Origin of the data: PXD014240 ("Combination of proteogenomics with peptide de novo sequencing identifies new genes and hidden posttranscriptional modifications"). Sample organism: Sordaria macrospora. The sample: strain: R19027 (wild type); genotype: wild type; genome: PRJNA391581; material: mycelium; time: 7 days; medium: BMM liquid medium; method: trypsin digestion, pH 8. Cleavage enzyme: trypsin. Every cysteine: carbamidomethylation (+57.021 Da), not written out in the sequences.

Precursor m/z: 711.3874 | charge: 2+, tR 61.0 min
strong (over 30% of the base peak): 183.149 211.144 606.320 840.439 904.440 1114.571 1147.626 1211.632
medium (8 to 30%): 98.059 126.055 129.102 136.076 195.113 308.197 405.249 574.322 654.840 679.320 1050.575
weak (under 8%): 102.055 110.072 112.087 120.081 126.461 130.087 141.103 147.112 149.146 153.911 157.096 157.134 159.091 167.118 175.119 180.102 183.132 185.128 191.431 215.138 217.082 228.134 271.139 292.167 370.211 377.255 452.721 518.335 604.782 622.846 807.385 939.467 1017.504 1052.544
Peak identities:
175.119,y1
807.385,y7
904.440,y8
452.721,y8^2+
1114.571,y10
1211.632,y11
606.320,y11^2+
654.840,y12^2+
211.144,b2
308.197,b3
405.249,b4
518.335,b5
840.439,y8-64
1050.575,y10-64
1147.626,y11-64
574.322,y11-64^2+
622.846,y12-64^2+
183.149,a2
377.255,a4
167.118,int PP-28
195.113,int PP
292.167,int PPP
112.087,immonium R-17
Possible sequences:
1. LPPPIPGM[Oxidation]VPMTR [moderate]
2. LPPPIPGMVPM[Oxidation]TR [very weak]
The doubt is over which residue is modified.
Protein's organism: Sordaria macrospora